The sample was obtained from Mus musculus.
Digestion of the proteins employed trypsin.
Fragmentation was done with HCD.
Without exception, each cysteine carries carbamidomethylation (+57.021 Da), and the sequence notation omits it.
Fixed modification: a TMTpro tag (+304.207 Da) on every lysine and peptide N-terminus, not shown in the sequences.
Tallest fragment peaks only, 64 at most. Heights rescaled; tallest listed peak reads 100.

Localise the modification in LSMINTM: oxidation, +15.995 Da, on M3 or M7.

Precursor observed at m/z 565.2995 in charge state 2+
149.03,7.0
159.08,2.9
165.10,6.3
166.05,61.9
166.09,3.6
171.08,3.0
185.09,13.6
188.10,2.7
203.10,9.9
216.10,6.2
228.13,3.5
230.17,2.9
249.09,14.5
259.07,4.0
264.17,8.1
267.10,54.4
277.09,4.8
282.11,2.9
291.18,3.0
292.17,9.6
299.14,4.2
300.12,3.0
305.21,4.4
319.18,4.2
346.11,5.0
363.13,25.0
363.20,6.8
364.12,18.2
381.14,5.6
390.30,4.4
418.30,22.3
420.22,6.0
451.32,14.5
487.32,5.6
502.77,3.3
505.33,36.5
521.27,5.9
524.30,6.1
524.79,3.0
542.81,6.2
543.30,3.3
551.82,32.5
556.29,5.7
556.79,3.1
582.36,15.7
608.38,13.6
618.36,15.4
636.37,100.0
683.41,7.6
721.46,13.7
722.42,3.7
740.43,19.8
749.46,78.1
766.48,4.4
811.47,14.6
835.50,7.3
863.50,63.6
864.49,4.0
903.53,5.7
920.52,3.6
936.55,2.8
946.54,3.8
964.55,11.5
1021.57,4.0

Position of the modification: M7. Written out: LSMINTM(ox). b3 at 636.37, b4 at 749.46 and b5 at 863.50 will fit M7 but will not fit M3.

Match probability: 99%
Peak identities: y1 (166.05), int. NT-CO (188.10), y2-CH4SO (203.10), int. NT (216.10), int. IN (228.13), y2-H2O (249.09), y2 (267.10), intact tag (305.21), y3-H2O (363.13), y3-NH3 (364.12), y3 (381.14), a1 (390.30), b1 (418.30), b2-H2O (487.32), b2 (505.33), precursor-H2O^2+ (556.29), precursor-NH3^2+ (556.79), a3 (608.38), b3-H2O (618.36), b3 (636.37), a4 (721.46), b4 (749.46), a5 (835.50), b5 (863.50), a6 (936.55), b6-H2O (946.54), b6 (964.55)